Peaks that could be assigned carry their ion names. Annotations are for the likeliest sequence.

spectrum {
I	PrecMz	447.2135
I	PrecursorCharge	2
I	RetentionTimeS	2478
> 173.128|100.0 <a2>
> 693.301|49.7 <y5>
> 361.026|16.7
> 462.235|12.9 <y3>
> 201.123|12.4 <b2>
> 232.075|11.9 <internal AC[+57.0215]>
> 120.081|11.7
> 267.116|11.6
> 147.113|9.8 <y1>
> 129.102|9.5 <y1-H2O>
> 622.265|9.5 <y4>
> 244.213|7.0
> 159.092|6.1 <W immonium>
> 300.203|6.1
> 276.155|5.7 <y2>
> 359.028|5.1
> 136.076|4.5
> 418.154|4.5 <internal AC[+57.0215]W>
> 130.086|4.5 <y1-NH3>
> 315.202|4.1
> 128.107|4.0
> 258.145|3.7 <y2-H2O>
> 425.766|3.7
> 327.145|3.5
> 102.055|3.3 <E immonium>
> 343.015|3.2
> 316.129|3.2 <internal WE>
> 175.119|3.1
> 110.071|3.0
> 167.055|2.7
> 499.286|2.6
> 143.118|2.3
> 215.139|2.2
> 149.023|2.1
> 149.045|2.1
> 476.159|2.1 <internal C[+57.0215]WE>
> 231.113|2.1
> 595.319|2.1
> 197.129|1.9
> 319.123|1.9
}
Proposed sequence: SIAC[+57.0215]WEK - near certain, 99%
Monoisotopic mass: 892.4113 Da
Mass error: +1.3 ppm
Matched intensity: 69%
Backbone bonds with an ion: 5 of 6
Protein match: Glycosyltransferase, putative (EHI_085980, C4M353)
Location: 451-457
Order not shown by the fragments: S1-I2

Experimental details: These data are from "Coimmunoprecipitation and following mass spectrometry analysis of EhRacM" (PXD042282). Sample organism: Entamoeba histolytica HM-1:IMSS. Proteolysis was carried out with trypsin. The mass spectrometer was Orbitrap Fusion Lumos.